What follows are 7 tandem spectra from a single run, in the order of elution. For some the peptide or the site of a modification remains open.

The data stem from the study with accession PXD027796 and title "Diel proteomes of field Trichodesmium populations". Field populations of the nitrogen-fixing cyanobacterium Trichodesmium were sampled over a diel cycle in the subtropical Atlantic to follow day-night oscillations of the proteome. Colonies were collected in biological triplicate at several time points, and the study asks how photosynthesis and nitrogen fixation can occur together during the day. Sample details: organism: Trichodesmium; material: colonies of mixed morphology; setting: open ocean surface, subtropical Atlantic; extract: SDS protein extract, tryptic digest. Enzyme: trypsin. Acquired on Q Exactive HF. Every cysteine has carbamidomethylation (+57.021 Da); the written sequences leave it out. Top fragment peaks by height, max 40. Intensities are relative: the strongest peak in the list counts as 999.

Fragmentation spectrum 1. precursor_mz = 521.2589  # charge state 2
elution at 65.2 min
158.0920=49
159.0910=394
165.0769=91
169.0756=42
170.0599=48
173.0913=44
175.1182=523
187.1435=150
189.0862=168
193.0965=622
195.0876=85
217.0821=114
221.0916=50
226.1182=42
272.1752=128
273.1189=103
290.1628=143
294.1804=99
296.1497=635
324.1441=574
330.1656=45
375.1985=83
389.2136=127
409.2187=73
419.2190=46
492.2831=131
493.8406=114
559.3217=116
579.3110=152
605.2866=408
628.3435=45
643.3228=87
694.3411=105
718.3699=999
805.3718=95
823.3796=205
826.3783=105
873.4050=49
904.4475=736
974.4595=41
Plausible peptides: not identified

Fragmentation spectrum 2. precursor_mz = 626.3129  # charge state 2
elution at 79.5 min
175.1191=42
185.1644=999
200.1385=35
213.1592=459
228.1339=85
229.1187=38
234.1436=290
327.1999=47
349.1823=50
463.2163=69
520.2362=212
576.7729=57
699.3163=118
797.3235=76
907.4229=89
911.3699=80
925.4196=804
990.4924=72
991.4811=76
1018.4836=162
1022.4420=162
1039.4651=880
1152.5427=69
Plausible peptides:
1. VINPENLSESK + a sodium ion in place of a proton (+21.982 Da) (site open)	highly likely
Annotation:
234.1436  y2
699.3163  y6
925.4196  y8
463.2163  y8++
1039.4651  y9
520.2362  y9++
1152.5427  y10
576.7729  y10++
213.1592  b2
327.1999  b3
1018.4836  b9
907.4229  y8-H2O
1022.4420  y9-NH3
185.1644  a2
200.1385  int IN-CO
228.1339  int IN

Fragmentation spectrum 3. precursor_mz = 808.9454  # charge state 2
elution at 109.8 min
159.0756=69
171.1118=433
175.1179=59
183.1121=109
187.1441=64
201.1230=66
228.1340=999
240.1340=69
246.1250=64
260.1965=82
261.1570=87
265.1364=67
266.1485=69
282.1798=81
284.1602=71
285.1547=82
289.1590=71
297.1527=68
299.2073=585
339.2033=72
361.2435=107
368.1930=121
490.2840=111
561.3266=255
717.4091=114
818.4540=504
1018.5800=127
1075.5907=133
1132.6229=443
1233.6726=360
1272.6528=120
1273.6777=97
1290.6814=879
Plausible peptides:
1. VAGVGTGGTVTGVAETIK	almost certain
Annotation:
260.1965  y2
361.2435  y3
490.2840  y4
561.3266  y5
717.4091  y7
818.4540  y8
1018.5800  y10
1075.5907  y11
1132.6229  y12
1233.6726  y13
1290.6814  y14
171.1118  b2
228.1340  b3
1273.6777  y14-NH3
159.0756  int GT
183.1121  int TV-H2O
201.1230  int TV
285.1547  int AGVG

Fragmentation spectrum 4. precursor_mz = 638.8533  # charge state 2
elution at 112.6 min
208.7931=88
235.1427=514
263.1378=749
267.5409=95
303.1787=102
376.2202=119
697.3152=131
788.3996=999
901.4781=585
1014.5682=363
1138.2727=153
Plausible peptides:
1. VYLLGNQNLSR	highly likely
Annotation:
788.3996  y7
901.4781  y8
1014.5682  y9
263.1378  b2
376.2202  b3
235.1427  a2

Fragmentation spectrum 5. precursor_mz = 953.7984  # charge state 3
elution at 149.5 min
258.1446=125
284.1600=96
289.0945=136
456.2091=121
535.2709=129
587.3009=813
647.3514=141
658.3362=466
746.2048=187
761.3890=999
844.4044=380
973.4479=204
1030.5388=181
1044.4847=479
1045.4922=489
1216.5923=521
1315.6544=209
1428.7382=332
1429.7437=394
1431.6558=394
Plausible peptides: unknown

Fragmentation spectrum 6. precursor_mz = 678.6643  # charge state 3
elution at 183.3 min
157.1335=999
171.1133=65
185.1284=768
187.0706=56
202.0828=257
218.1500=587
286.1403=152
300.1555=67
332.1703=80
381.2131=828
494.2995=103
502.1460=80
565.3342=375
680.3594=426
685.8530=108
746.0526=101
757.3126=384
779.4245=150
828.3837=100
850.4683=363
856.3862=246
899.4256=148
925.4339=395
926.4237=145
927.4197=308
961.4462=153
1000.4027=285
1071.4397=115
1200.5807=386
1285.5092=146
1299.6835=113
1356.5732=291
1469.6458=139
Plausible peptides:
1. LASNYDAVAQEAVDAIYAK and a sodium ion in place of a proton (+21.982 Da), position not fixed by the fragments	highly likely
Annotation:
218.1500  y2
381.2131  y3
494.2995  y4
565.3342  y5
680.3594  y6
779.4245  y7
850.4683  y8
925.4339  y17++
185.1284  b2
757.3126  b7
856.3862  b8
927.4197  b9
1469.6458  b14
332.1703  y6-NH3++
157.1335  a2
828.3837  a8
899.4256  a9
171.1133  int AV
187.0706  int DA
202.0828  int SN
286.1403  int AVD
300.1555  int EAV

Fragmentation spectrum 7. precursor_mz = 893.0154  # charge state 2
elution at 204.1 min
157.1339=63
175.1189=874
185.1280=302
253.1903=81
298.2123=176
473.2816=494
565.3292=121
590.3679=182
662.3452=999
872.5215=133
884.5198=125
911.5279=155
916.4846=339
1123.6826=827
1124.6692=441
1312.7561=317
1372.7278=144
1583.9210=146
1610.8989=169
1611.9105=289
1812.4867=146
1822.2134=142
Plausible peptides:
1. IALVQDLVPVLEQVAR with a sodium ion in place of a proton (+21.982 Da); the site is not settled	about even
Annotation:
175.1189  y1
473.2816  y4
911.5279  y8
1123.6826  y10
185.1280  b2
298.2123  b3
662.3452  b6
1312.7561  b12
1610.8989  b15
157.1339  a2
1611.9105  b15 isotope